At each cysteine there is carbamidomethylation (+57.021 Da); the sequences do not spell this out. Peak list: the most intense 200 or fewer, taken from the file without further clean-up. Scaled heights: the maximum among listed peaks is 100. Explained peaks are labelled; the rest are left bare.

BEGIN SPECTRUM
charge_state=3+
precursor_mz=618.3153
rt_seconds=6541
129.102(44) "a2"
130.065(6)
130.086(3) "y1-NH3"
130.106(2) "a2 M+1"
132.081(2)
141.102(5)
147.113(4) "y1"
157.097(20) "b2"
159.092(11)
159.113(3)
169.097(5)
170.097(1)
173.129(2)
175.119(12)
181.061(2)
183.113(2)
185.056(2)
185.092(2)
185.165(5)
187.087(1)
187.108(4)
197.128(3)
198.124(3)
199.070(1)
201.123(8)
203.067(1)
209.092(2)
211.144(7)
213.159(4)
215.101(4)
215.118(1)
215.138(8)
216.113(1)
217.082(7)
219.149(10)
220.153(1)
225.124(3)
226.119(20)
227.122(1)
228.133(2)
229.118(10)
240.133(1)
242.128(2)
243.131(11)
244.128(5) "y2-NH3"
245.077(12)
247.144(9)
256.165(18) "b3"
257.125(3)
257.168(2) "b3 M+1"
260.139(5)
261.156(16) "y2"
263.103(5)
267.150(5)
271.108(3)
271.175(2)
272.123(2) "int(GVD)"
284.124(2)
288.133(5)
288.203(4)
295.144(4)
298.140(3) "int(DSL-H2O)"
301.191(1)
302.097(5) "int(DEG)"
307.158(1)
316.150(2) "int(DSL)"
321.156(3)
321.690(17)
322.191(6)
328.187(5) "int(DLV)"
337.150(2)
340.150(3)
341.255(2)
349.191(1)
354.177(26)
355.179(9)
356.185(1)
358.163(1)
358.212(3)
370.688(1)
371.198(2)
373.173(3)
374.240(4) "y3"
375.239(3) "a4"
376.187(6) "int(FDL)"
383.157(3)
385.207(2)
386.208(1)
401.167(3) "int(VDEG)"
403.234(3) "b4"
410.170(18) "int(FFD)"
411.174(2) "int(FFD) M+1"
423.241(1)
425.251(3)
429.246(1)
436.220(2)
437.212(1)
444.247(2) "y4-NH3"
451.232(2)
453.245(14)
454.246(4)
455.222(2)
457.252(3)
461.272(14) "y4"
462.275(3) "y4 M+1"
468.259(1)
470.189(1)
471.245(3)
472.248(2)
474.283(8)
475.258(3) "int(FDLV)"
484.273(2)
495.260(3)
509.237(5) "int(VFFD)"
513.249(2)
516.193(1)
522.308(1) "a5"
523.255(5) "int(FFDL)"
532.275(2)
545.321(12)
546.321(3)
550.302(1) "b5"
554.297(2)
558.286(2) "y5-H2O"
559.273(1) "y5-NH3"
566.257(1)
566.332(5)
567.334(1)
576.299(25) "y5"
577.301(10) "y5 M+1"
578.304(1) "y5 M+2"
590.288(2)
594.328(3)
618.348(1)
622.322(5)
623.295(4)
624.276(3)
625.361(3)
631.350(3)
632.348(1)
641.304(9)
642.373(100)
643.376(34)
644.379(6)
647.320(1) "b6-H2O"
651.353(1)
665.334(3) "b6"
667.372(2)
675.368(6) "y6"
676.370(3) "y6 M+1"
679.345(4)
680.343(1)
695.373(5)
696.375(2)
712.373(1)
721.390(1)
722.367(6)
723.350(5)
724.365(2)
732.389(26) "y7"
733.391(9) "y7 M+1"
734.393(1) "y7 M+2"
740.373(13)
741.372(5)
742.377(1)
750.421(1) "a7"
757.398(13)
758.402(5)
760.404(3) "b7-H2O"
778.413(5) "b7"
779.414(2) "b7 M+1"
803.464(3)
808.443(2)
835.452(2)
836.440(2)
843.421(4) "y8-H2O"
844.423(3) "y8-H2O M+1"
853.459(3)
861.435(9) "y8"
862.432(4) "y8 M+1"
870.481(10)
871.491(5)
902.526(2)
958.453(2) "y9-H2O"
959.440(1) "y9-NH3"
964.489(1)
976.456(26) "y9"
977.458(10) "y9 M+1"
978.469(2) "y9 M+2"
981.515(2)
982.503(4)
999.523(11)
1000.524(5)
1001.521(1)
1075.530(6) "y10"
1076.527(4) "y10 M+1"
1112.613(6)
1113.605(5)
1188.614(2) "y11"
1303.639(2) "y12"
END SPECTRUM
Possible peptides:
* GVVFFDLVDEGVDSLNK (almost certain, 99%)
Molecular formula: C84H129N19O28 | Theoretical neutral mass: 1851.9254 Da | Precursor mass error: -0.7 ppm | Explained intensity: 35% | Bonds covered: 15 of 16 | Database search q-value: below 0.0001 | Precursor neutral mass: 1851.924 Da | Order not shown by the fragments: G1-V2
Likely also present: WTPQQVLELDPAWLR (3+), giving y1 175.119, b2 288.133, y2 288.203, y3 474.283, b4 513.249, y4 545.321, b5 641.304, y5 642.373, b6 740.373, y6 757.398, b7 853.459, y7 870.481, b8 982.503, y8 999.523, y9 1112.613

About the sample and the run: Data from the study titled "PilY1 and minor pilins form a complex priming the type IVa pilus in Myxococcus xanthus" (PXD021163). The sample under study is from Myxococcus xanthus DK 1622. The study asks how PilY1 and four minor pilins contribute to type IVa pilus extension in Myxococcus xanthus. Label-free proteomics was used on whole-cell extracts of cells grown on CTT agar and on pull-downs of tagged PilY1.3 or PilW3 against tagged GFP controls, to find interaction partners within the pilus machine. Experimental condition: strain: DK1622 derivative. Proteolysis: trypsin. These spectra were measured on Q Exactive.